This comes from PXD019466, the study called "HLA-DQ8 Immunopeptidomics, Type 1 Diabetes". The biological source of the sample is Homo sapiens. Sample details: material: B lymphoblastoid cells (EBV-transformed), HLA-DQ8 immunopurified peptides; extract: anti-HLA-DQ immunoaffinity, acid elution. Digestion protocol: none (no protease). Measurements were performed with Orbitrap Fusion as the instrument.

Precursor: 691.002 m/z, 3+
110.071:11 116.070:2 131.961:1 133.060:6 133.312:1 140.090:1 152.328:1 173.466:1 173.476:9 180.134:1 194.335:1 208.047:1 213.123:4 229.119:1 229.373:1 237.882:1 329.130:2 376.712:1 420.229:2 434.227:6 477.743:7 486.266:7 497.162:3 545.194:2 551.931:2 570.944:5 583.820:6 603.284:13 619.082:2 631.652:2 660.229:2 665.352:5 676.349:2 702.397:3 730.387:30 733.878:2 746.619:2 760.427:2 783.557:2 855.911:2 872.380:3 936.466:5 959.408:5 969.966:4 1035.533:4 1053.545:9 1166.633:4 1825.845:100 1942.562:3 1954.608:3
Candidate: DRTLPFHSVIYHEDDIN, probability 0.99
Modified residues: none; Cleavages seen: 11 of 16; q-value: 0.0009; Organism: Homo sapiens
Labelled peaks:
110.07 imm(H)
133.06 y1
229.12 y2-NH3
434.23 b7++
477.74 b8++
486.27 b4
497.16 internal-HEDD
545.19 internal-YHED
583.82 b10++
665.35 b11++
730.39 b6
733.88 b12++
855.91 b14++
936.47 b8-H2O
969.97 b16++
1035.53 b9-H2O
1053.55 b9
1166.63 b10
1825.85 b15